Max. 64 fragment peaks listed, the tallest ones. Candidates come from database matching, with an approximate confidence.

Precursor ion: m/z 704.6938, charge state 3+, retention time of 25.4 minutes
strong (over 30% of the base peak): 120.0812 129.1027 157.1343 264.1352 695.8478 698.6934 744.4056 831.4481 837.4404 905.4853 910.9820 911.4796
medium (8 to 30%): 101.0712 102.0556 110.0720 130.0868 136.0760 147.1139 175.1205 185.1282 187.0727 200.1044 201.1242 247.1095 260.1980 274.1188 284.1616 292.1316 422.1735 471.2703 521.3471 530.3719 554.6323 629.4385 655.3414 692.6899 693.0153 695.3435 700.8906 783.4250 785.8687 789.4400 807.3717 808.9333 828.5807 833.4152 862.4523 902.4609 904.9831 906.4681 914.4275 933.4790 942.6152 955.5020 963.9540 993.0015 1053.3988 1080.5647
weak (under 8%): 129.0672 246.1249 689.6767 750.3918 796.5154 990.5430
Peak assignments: 147.1139 -> y1 +K | 260.1980 -> y2 +L | 530.3719 -> y5 +KAA | 629.4385 -> y6 +V | 828.5807 -> y8 +AK | 942.6152 -> y9 +N | 521.3471 -> y10 2+ +V | 700.8906 -> y13 2+ +DED | 744.4056 -> y14 2+ +S | 808.9333 -> y15 2+ +E | 837.4404 -> y16 2+ +G | 910.9820 -> y17 2+ +F | 292.1316 -> b2 +QY | 129.1027 -> y1-H2O | 130.0868 -> y1-NH3 | 902.4609 -> y17-NH3 2+ | 274.1188 -> b2-H2O | 422.1735 -> b3-NH3 | 1053.3988 -> b9-H2O | 101.0712 -> a1 | 264.1352 -> a2 | 698.6934 -> parent-H2O 3+ | 157.1343 -> internal-AL-CO | 185.1282 -> internal-AL | 187.0727 -> internal-GE | 102.0556 -> immonium E | 120.0812 -> immonium F | 136.0760 -> immonium Y | 911.4796 -> y17 2+ isotope
Leading candidate: QYFGESDEDVNAKVKAALK
Estimated probability: 0.99
Elemental formula: C93H146N24O32
Cleavages seen: 12 of 18
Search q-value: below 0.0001
Observed mass: 2111.060 Da
Stretches of unproven order: Q1-Y2, D7-D9, A12-K13, K15-A17

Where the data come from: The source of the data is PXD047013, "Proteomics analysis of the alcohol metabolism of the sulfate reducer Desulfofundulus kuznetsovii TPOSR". Derived from Desulfofundulus sp. TPOSR. Recorded for this sample: strain: TPOSR (DSM 110707); genome: GCF_011393055.1; material: cells; treatment: lactate (20 mM) as electron donor; time: mid-exponential phase. Protein digestion was performed with trypsin. Measured on Orbitrap Exploris 480 (HCD).